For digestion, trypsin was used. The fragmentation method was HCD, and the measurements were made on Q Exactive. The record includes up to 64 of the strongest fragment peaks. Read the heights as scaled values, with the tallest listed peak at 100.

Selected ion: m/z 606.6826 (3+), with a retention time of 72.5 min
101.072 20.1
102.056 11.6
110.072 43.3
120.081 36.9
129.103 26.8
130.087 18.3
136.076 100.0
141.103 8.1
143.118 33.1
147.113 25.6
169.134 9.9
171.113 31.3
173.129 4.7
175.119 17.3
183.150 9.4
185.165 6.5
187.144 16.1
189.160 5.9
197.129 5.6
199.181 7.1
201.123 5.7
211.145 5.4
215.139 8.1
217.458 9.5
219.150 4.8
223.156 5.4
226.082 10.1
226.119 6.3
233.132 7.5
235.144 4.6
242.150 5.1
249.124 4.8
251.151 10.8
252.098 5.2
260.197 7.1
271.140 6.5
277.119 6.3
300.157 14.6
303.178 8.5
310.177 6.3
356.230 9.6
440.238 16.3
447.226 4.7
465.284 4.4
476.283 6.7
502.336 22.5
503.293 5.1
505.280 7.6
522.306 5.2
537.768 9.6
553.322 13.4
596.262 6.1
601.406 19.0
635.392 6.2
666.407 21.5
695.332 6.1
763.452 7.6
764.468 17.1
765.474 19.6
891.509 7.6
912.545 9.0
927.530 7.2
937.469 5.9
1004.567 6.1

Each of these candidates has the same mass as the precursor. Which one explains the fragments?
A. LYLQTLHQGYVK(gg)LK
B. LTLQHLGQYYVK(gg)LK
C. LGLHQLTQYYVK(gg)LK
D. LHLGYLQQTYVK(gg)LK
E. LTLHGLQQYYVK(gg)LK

Selected: E, LTLHGLQQYYVK(gg)LK.

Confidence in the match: almost certain, 99%
Ion assignments:
immonium Q: 101.07
immonium H: 110.07
y1-18: 129.10
y1-17: 130.09
immonium Y: 136.08
y1: 147.11
a2: 187.14
b2-18: 197.13
b2: 215.14
y2: 260.20
b4: 465.28
y3: 502.34
int. YVK(gg): 505.28
b5: 522.31
y4: 601.41
b6: 635.39
b7: 763.45
y5: 764.47
b8: 891.51
y6: 927.53